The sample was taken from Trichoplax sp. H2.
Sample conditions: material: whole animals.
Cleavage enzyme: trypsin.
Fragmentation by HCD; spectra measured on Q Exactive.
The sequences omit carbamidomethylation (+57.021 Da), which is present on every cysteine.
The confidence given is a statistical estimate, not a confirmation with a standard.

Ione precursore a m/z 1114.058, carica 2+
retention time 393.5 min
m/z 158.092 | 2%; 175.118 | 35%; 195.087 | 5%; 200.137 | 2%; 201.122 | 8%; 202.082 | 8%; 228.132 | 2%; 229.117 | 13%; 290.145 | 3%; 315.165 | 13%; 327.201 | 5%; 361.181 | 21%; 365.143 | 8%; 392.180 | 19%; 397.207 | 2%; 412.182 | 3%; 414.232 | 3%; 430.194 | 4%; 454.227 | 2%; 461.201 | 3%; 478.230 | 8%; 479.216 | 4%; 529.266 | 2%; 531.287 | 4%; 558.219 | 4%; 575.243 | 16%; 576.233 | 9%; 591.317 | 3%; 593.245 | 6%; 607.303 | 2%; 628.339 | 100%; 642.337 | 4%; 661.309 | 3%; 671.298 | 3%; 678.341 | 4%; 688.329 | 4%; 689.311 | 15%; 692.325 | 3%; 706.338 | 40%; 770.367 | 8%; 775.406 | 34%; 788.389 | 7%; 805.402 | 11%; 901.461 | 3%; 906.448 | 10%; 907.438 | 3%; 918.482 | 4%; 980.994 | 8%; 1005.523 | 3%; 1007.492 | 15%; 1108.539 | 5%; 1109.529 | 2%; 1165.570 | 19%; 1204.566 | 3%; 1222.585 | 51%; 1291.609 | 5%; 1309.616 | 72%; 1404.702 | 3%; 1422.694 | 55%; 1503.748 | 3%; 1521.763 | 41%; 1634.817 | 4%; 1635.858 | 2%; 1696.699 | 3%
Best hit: DLYSNIVLSGGTTMFPGIADR (very high)
PTMs: none | Explained intensity: 89% | Bonds covered: 17 of 20 | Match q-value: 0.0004 | Order taken from the database: D1-L2, N5-I6, G17-I18
Peak assignments:
ion	m/z
y1-NH3	158.09
y1	175.12
internal-NI-CO	200.14
a2	201.12
internal-SN	202.08
internal-NI	228.13
b2	229.12
y2	290.15
internal-SNI	315.17
internal-NIV	327.20
y3	361.18
internal-YSN	365.14
b3	392.18
internal-SNIV	414.23
internal-PGIAD	454.23
b4-H2O	461.20
internal-LYSN	478.23
b4	479.22
y5	531.29
b5-H2O	575.24
b5-NH3	576.23
y6	628.34
a6	678.34
b6-H2O	688.33
b6-NH3	689.31
b6	706.34
y7	775.41
b7	805.40
b8-NH3	901.46
y8	906.45
b8	918.48
b9	1005.52
y9	1007.49
y10	1108.54
y11	1165.57
y12-H2O	1204.57
y12	1222.59
y13-H2O	1291.61
y13	1309.62
y14	1422.69
y15-H2O	1503.75
y15	1521.76